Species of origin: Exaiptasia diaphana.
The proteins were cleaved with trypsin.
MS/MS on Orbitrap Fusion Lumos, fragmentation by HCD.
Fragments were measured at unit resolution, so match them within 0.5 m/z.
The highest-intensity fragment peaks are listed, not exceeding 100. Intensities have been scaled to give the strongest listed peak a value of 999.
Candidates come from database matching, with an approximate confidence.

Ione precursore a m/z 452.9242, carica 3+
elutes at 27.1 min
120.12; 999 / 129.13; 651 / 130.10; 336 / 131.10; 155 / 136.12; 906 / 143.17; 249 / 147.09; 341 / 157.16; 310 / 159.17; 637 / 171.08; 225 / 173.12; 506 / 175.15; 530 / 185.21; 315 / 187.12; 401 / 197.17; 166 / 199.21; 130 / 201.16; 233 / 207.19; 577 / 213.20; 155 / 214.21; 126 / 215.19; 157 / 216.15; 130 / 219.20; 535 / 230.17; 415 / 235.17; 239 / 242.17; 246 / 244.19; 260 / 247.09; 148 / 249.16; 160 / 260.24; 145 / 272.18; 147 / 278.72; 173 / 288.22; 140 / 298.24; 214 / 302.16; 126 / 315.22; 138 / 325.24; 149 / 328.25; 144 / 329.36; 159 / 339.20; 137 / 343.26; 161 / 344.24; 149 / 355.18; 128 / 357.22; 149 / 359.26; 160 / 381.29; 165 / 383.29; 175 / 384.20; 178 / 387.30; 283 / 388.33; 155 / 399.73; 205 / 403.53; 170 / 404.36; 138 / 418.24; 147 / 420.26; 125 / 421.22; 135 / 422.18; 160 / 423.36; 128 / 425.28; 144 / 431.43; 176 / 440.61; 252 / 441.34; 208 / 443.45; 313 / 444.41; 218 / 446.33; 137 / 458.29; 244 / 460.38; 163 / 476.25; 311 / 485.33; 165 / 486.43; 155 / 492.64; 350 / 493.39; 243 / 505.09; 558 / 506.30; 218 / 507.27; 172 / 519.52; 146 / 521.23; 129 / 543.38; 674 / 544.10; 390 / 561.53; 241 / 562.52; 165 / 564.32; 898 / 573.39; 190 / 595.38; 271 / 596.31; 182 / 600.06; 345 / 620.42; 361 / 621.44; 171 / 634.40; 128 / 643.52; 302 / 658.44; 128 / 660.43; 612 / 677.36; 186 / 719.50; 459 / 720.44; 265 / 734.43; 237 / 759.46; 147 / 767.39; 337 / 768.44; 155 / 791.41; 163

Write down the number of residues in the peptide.
12 residues in total.

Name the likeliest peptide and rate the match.
ASITVSLEPQRR - 99%

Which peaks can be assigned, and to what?
m/z 543.38: y9++
m/z 159.17: b2+
m/z 175.15: y1+
m/z 492.64: y8++
m/z 600.06: y10++
m/z 443.45: y7++
m/z 157.16: y1-H2O+
m/z 643.52: y11++
m/z 244.19: a3+
m/z 399.73: y6++
m/z 272.18: b3+

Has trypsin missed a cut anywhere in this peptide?
The sequence shows 1: after R11.